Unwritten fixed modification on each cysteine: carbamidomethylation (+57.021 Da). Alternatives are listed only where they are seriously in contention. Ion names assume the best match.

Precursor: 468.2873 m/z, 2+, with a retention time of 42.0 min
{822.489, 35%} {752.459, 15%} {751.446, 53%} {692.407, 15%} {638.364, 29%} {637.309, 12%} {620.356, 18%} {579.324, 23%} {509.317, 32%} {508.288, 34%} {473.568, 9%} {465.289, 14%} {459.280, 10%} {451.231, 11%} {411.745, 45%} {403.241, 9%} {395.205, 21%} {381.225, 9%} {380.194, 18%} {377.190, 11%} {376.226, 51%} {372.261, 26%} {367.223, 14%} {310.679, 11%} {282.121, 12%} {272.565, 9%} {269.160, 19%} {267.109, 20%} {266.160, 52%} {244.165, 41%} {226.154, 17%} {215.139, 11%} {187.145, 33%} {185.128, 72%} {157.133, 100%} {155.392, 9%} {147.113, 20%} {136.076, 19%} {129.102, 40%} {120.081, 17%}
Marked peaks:
mz,ion
157.133,a2
185.128,b2
751.446,y6
266.160,HK internal
376.226,y6++
411.745,y7++
244.165,y2
129.102,y1-H2O
822.489,y7
508.288,LQ(deam)HK internal
509.317,y4
638.364,y5
372.261,y3
395.205,Q(deam)HK internal
267.109,Q(deam)H internal
147.113,y1
380.194,LQ(deam)H internal
226.154,y2-H2O
692.407,b6
451.231,ALQ(deam)H internal
459.280,prec-H2O++
First choice: LALQ(deam)HKPK, 0.99
PTMs: deamidation on Q4
Molecular formula: C43H74N12O11
Calculated monoisotopic mass: 934.5600 Da
Precursor mass error: +0.0 ppm
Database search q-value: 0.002
Source protein: Serine hydroxymethyltransferase (glyA, Q5ZXK6)
Measured neutral mass: 934.560 Da

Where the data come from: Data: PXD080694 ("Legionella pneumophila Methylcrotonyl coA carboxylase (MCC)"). The study covers Legionella pneumophila subsp. pneumophila and Legionella pneumophila subsp. pneumophila str. Philadelphia 1. Sample conditions: strain: Philadelphia 1 (ATCC 33152); extract: StrepXT affinity purification, SDS-PAGE gel band. The protease used was trypsin. The mass spectrometer was Orbitrap Exploris 240.